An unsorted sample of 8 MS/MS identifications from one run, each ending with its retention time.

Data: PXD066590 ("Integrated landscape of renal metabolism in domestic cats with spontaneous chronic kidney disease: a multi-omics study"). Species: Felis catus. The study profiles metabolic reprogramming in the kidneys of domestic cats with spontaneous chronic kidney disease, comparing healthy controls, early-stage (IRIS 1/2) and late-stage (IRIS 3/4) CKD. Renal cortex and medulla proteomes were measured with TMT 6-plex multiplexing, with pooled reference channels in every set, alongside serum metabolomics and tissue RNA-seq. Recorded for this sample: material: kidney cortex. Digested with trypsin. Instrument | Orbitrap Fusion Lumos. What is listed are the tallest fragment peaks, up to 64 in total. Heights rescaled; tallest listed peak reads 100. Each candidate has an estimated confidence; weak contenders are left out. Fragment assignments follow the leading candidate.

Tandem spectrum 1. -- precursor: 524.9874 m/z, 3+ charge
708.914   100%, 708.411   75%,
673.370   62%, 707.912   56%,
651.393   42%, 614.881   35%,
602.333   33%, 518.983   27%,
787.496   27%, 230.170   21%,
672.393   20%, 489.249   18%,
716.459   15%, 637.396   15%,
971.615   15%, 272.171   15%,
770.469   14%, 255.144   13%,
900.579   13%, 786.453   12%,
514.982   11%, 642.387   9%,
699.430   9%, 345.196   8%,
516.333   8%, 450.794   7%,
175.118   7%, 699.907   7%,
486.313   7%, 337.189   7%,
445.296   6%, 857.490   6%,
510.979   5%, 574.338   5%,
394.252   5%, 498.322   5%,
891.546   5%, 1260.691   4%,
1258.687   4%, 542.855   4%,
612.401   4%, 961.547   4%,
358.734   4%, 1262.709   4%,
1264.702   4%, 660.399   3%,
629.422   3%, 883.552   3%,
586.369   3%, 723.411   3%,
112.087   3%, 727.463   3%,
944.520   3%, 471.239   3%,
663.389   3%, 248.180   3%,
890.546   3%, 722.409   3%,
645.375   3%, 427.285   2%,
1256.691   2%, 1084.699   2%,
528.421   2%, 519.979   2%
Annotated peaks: y1+ 175.118, y2+ 272.171, y3+ 629.422, y4+ 716.459, y4++ 358.734, y5+ 787.496, y5++ 394.252, y6+ 900.579, y6++ 450.794, y7+ 971.615, y7++ 486.313, y8+ 1084.699, y8++ 542.855, y9++ 586.369, y10++ 614.881, b1+ 345.196, b3+ 489.249, b4+ 602.333, b5+ 673.370, b6+ 786.453, b7+ 857.490, b8+ 944.520, b9++ 651.393, y2-NH3+ 255.144, y3-NH3+ 612.401, y4-NH3+ 699.430, y5-NH3+ 770.469, y6-NH3+ 883.552, b3-H2O+ 471.239, b9-H2O++ 642.387, a4+ 574.338, a5+ 645.375, parent-H2O+++ 518.983, SK(+229.16)-H2O internal 427.285, SK(+229.16) internal 445.296, ASK(+229.16)-H2O internal 498.322, ASK(+229.16) internal 516.333, imm. R-NH3 112.087, whole tag 230.170
Peptide matches:
1) (+229.16)-DGSIAIASK(+229.16)PR: 99%
Elution time: 34.1 minutes

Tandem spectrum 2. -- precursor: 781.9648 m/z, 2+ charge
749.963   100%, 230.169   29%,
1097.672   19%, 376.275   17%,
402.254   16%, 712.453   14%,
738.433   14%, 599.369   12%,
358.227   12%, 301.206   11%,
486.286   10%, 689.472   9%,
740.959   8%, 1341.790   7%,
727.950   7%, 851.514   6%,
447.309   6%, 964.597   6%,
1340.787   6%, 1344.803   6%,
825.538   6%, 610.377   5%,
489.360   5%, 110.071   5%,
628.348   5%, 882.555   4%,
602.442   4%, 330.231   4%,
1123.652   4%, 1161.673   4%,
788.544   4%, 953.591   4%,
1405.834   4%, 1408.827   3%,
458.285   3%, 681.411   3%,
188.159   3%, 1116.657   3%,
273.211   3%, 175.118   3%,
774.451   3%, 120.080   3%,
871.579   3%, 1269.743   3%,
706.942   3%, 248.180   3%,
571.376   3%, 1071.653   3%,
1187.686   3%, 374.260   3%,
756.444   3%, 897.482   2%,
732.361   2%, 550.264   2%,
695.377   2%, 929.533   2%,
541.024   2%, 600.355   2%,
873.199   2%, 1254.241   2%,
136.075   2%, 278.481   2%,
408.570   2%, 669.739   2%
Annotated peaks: y1+ 376.275, y2+ 489.360, y3+ 602.442, y4+ 689.472, y5+ 788.544, y8+ 1161.673, b1+ 301.206, b2+ 402.254, b4+ 628.348, y6-CH4SO+ 871.579, y8-CH4SO+ 1097.672, b7-CH4SO+ 897.482, b9-CH4SO+ 1123.652, a1+ 273.211, a2+ 374.260, a4+ 600.355, parent-CH4SO++ 749.963, whole tag 230.169
Peptide matches:
1) (+229.16)-ATPEM(+15.99)VSLLK(+229.16): 99%
Elution time: 106.4 minutes

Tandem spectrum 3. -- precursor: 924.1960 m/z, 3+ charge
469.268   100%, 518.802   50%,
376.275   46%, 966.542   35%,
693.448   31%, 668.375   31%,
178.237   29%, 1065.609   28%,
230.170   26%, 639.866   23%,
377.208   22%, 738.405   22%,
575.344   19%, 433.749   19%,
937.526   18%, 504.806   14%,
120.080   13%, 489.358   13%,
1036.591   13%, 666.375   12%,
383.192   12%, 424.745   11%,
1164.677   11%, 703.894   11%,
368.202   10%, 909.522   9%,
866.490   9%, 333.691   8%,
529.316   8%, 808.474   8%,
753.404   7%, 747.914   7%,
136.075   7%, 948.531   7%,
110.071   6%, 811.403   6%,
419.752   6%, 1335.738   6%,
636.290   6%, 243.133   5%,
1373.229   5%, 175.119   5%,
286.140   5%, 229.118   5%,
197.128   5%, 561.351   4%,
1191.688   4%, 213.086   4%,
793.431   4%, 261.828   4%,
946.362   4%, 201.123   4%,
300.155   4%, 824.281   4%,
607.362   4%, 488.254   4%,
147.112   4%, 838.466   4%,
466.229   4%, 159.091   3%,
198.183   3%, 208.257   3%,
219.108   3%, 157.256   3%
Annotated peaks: y1+ 376.275, y2+ 489.358, y4+ 693.448, y5+ 808.474, y6+ 909.522, y7+ 966.542, y8+ 1065.609, y9+ 1164.677, b3+ 529.316, b4+ 666.375, b4++ 333.691, b5+ 753.404, b5++ 377.208, b6+ 866.490, b6++ 433.749, b7+ 937.526, b7++ 469.268, b8+ 1036.591, b8++ 518.802, b9++ 575.344, b10++ 639.866, b11+ 1335.738, b11++ 668.375, b12++ 703.894, y7-H2O+ 948.531, b5-H2O++ 368.202, b6-H2O++ 424.745, b13-H2O++ 738.405, SL internal 201.123, LE internal 243.133, LEG internal 300.155, imm. H 110.071, imm. F 120.080, whole tag 230.170
Peptide matches:
1) (+229.16)-DALHSLAVLEGASLVVGTDGFIK(+229.16): 99%
Elution time: 155.6 minutes

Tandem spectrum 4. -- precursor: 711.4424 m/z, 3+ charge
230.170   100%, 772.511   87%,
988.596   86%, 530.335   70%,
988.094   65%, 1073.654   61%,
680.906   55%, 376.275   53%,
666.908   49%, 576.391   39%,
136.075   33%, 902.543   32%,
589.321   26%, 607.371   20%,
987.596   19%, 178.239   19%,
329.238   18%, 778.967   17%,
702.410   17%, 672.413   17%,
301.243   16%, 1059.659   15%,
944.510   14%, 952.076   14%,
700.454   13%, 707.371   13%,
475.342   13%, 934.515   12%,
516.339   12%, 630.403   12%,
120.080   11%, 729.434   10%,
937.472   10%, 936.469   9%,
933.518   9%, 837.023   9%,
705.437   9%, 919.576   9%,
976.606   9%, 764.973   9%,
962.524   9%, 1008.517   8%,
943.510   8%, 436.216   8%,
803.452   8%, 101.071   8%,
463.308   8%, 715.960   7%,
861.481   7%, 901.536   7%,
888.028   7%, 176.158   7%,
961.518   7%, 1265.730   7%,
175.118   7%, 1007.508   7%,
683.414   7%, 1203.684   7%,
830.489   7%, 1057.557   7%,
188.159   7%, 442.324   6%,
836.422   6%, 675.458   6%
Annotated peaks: y1+ 376.275, y2+ 475.342, y3+ 576.391, y4+ 675.458, y5+ 772.511, y6+ 919.576, y7+ 976.606, y8+ 1073.654, y9++ 715.960, y11++ 837.023, y12++ 902.543, b1+ 329.238, b3+ 589.321, b4+ 702.410, b5+ 1059.659, b5++ 530.335, b7++ 607.371, b8++ 680.906, b9++ 729.434, b10++ 778.967, a1+ 301.243, parent-H2O+++ 705.437, imm. F 120.080, whole tag 230.170
Peptide matches:
1) (+229.16)-VMEIK(+229.16)PGFPVTVK(+229.16): 99%
Elution time: 123.2 minutes

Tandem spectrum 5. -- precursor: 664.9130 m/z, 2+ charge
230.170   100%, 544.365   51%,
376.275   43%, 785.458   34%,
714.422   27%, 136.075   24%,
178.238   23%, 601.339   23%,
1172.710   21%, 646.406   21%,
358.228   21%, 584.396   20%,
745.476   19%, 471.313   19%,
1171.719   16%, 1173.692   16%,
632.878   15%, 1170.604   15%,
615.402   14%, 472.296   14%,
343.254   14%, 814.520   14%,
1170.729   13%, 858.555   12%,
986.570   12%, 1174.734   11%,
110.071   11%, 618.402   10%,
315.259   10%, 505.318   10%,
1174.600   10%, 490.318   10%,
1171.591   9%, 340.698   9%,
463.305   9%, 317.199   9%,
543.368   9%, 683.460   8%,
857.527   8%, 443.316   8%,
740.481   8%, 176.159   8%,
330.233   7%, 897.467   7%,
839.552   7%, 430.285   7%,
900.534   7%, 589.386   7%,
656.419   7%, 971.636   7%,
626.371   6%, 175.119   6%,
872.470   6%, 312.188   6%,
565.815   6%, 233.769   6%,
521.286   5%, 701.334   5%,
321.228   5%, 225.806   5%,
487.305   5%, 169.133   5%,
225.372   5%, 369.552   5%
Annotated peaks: y1+ 376.275, y3+ 544.365, y4+ 615.402, y6+ 857.527, y7+ 986.570, b1+ 343.254, b2+ 472.296, b3+ 601.339, b4+ 714.422, b5+ 785.458, y2-NH3+ 430.285, a1+ 315.259, whole tag 230.170
Peptide matches:
1) (+229.16)-IEELAPAK(+229.16): 99%
Further peaks fit a co-eluting peptide: (+229.16)-QLIVGVNK(+229.16) (2+), giving b2+ 471.313, y2+ 490.318, b3+ 584.396, y3+ 589.386, y4+ 646.406, b4+ 683.460, b5+ 740.481, y5+ 745.476, b6+ 839.552, y6+ 858.555
Elution time: 79.2 minutes

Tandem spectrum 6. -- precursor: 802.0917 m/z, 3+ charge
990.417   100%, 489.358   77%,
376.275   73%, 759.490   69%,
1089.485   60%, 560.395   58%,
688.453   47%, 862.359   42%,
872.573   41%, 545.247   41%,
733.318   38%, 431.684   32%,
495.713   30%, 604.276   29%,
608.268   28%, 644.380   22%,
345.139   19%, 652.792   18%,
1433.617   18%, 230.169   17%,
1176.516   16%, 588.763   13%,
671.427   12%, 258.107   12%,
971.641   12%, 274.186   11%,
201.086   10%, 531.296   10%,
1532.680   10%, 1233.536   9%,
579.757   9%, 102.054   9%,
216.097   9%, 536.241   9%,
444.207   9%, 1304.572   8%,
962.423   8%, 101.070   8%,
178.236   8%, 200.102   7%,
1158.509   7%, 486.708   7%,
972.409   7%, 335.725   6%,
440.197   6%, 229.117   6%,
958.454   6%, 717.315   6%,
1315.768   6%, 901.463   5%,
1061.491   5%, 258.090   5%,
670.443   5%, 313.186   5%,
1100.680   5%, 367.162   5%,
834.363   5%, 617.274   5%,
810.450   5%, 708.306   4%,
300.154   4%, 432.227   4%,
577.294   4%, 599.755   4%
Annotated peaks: y1+ 376.275, y2+ 489.358, y3+ 560.395, y4+ 688.453, y5+ 759.490, y6+ 872.573, y7+ 971.641, y8+ 1100.680, y11+ 1315.768, b2+ 432.227, b4+ 604.276, b5+ 733.318, b6+ 862.359, b7+ 990.417, b8+ 1089.485, b9+ 1176.516, b10+ 1233.536, b11+ 1304.572, b12+ 1433.617, b13+ 1532.680, y4-H2O+ 670.443, y4-NH3+ 671.427, b7-H2O+ 972.409, b9-H2O+ 1158.509, a6+ 834.363, a7+ 962.423, a8+ 1061.491, AQ internal 200.102, AE internal 201.086, SGA internal 216.097, EV internal 229.117, EQ internal 258.107, AEV internal 300.154, IAQ internal 313.186, SGAE internal 345.139, EQVS internal 444.207, imm. Q 101.070, imm. E 102.054, whole tag 230.169
Peptide matches:
1) (+229.16)-SDGDEEQVSGAEVIAQALK(+229.16): 99%
Elution time: 137.1 minutes

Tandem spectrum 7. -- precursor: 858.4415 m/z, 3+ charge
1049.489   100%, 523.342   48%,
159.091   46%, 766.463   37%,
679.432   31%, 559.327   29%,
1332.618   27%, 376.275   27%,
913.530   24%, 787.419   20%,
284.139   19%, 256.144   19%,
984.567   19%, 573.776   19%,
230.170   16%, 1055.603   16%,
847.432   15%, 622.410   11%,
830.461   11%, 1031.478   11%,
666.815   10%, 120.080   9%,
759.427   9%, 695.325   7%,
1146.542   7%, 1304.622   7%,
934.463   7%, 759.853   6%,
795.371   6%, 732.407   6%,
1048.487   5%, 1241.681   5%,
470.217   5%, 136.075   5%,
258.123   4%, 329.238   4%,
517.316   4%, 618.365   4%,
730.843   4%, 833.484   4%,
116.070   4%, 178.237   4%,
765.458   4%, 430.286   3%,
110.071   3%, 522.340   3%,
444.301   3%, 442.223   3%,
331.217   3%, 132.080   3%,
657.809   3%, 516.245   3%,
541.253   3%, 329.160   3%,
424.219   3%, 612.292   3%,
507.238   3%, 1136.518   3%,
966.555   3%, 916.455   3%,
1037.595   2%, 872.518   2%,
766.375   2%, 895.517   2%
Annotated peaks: y1+ 376.275, y2+ 523.342, y3+ 622.410, y4+ 679.432, y5+ 766.463, y6+ 913.530, y7+ 984.567, y8+ 1055.603, y9+ 1241.681, b1+ 329.238, b2+ 430.286, b3+ 517.316, b4+ 618.365, b5+ 732.407, b6+ 847.432, b7+ 934.463, b8+ 1049.489, b9+ 1146.542, b10+ 1332.618, y6-H2O+ 895.517, y7-H2O+ 966.555, y8-H2O+ 1037.595, b7-H2O+ 916.455, b8-H2O+ 1031.478, a10+ 1304.622, PW-CO internal 256.144, WA internal 258.123, PW internal 284.139, WAA internal 329.160, PWW internal 470.217, PWWA internal 541.253, PWWAA internal 612.292, imm. F 120.080, imm. W 159.091, whole tag 230.170
Peptide matches:
1) (+229.16)-VTSTNDSDPWWAAFSGVFK(+229.16): 99%
Elution time: 159.8 minutes

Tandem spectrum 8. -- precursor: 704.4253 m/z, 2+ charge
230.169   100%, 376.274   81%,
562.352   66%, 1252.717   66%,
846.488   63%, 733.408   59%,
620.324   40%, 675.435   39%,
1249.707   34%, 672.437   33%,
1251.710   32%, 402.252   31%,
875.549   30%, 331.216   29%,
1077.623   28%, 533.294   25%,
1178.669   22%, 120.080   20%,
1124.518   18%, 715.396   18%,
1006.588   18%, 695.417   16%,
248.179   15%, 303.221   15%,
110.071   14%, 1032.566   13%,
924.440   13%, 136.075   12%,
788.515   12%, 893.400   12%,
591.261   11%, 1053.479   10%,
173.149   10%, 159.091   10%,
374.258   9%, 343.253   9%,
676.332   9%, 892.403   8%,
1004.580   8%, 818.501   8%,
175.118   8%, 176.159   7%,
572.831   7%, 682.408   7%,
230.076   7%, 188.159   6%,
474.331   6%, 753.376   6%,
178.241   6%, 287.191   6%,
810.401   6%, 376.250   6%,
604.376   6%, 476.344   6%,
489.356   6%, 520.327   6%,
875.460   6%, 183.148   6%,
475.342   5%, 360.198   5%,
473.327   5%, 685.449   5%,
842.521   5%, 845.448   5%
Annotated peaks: y1+ 376.274, y2+ 562.352, y3+ 675.435, y4+ 788.515, y5+ 875.549, y6+ 1006.588, y7+ 1077.623, b1+ 331.216, b2+ 402.252, b3+ 533.294, b4+ 620.324, b5+ 733.408, b6+ 846.488, b7+ 1032.566, b5-H2O+ 715.396, a1+ 303.221, a2+ 374.258, a6+ 818.501, a7+ 1004.580, parent-H2O++ 695.417, imm. W 159.091, whole tag 230.169
Peptide matches:
1) (+229.16)-TAMSLLWK(+229.16): 99%
Elution time: 133.1 minutes